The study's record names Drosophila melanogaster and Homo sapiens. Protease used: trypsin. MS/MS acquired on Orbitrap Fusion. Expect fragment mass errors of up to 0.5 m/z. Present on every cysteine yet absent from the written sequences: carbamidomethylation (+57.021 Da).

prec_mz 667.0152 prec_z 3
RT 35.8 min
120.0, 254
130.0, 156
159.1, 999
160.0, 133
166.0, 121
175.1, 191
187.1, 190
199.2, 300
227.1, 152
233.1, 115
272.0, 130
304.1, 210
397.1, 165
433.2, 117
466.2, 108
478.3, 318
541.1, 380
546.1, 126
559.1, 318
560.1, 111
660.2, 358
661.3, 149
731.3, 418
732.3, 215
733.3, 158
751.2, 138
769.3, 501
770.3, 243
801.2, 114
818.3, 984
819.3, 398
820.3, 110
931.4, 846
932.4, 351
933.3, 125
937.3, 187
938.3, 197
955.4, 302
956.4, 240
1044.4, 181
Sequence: CPTSIPLWILSANLEER (99%)
Modifications: only the fixed ones
Formula: C89H143N23O27S
Calculated monoisotopic mass: 1998.0244 Da
Mass error: -0.3 ppm
Intensity explained: 75%
Cleavages seen: 11 of 16
Protein match: Pre-mRNA-processing factor 6 (Prp6, Q9VVU6)
Taxon: Drosophila melanogaster
Precursor neutral mass: 1998.024 Da
Stretches of unproven order: C1-I5, P6-L7
What each peak is:
175.1,y1 +R
304.1,y2 +E
433.2,y3 +E
546.1,y4 +L
660.2,y5 +N
731.3,y6 +A
818.3,y7 +S
931.4,y8 +L
466.2,y8(2+)
1044.4,y9 +I
559.1,b5
769.3,b7 +PL
955.4,b8 +W
478.3,b8(2+)
801.2,y7-17
541.1,b5-18
751.2,b7-18
159.1,immonium W
560.1,b5 iso1
661.3,y5 iso1
732.3,y6 iso1
770.3,b7 iso1
819.3,y7 iso1
932.4,y8 iso1